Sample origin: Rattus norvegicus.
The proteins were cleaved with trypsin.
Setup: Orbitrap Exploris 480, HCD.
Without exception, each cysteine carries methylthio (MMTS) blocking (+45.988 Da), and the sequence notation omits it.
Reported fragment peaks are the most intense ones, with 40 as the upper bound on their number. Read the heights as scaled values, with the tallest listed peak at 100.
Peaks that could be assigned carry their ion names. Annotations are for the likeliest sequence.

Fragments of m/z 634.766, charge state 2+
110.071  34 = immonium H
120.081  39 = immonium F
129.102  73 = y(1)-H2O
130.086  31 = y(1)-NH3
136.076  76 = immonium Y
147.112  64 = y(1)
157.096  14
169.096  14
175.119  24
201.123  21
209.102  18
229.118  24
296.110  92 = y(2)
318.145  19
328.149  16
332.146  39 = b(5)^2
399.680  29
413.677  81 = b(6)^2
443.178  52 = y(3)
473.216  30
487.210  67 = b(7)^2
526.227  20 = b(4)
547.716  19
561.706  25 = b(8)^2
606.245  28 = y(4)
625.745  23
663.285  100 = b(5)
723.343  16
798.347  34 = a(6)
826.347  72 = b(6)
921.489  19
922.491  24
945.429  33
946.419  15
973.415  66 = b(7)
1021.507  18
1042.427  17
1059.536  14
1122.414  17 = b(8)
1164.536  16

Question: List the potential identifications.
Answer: (pyro)-QREEHYFCK
Reliability: 99%
Not ruled out: nothing close

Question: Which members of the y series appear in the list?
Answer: y1, y2, y3 and y4.